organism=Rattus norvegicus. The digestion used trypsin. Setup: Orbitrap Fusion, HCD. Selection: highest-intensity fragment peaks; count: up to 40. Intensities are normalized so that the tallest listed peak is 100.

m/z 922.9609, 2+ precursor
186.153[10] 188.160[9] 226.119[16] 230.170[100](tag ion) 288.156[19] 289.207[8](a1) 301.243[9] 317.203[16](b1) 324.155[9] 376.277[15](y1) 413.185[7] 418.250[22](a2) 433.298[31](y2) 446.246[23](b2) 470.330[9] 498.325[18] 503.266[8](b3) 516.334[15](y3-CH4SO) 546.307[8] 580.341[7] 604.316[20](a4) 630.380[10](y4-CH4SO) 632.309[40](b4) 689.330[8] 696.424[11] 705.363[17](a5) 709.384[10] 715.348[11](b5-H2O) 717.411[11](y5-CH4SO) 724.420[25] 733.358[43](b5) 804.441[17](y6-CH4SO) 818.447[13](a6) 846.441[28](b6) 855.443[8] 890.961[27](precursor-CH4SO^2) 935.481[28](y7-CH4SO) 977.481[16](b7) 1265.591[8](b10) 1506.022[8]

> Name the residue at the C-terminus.
Lysine, written K.

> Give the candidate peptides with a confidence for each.
[TMT6plex]-SEGETIMSSNM[Oxidation]GK[TMT6plex] (99%)

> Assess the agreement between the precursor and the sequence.
m/z calculated: 922.9603. Resulting error: +0.6 ppm.